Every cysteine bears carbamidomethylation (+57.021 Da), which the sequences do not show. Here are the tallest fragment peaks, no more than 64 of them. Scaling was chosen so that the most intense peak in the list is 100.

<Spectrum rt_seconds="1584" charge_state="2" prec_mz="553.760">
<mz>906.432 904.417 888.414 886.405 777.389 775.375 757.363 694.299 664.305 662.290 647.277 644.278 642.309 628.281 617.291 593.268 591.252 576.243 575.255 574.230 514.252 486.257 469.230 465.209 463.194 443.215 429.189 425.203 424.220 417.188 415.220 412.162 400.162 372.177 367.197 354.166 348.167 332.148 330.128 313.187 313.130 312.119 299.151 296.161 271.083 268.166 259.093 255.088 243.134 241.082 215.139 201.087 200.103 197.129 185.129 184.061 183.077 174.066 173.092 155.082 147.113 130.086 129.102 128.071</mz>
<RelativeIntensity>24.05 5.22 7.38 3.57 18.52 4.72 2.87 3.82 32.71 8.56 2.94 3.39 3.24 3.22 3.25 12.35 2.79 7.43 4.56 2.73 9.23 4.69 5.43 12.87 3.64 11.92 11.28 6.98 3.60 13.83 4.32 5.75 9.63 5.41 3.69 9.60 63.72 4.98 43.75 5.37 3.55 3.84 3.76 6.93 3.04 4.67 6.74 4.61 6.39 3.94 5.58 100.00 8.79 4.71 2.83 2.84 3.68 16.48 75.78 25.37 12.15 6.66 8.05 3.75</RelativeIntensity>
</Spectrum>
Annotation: 201.087 b2 | 173.092 a2 | 330.128 b3 | 664.305 y5 | 906.432 y7 | 777.389 y6 | 593.268 y4 | 147.113 y1 | 443.215 b4 | 354.166 int EEL-H2O | 514.252 b5 | 129.102 y1-H2O | 576.243 y4-NH3 | 888.414 y7-H2O | 425.203 b4-H2O | 259.093 int EE | 130.086 y1-NH3 | 243.134 int EL | 215.139 int EL-CO | 372.177 int EEL | 415.220 a4 | 241.082 int EE-H2O | 312.119 b3-H2O | 183.077 b2-H2O | 647.277 y5-NH3 | 185.129 int LA
Ranking:
  AEELAQ(deam)MWK (0.90)
PTMs: deamidation on Q6 | Elemental formula: C49H75N11O16S | Share of listed intensity explained: 60% | Measured neutral mass: 1105.505 Da

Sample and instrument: Species of origin: Homo sapiens. enzyme=trypsin. Note that fragmentation was by HCD.